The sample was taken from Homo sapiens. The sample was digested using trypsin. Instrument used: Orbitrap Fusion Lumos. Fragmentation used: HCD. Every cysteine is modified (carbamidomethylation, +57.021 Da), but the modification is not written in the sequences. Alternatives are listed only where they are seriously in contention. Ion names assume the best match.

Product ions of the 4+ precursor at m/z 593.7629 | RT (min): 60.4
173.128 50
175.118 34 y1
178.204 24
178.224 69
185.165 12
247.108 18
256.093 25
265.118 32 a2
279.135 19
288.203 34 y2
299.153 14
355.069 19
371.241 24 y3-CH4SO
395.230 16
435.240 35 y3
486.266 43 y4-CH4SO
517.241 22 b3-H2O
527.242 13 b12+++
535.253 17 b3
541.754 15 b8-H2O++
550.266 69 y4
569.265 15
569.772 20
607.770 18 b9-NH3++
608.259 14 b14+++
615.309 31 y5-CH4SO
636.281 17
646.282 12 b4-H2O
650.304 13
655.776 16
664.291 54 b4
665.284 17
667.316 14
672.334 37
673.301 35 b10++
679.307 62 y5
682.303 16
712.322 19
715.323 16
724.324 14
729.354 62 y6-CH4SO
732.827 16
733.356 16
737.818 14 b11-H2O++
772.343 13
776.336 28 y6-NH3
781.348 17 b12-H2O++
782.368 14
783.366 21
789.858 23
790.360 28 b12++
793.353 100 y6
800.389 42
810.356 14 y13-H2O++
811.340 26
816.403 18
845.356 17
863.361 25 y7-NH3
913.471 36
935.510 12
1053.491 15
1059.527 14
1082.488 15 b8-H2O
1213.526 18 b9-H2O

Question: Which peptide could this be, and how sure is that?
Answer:
1. EYK[GG]EAIHDMNFSNEDM[Oxidation]IR [very high]

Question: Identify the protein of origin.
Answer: Transcription elongation factor A protein-like 4 (TCEAL4, Q96EI5), residues 140 to 157.

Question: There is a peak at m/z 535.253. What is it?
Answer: m/z 535.253, ion b3, the first 3 residues (EYK), charge 1+.

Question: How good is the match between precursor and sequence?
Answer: The calculated m/z is 593.7625, so the error is +0.7 ppm.

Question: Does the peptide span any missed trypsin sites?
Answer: Zero.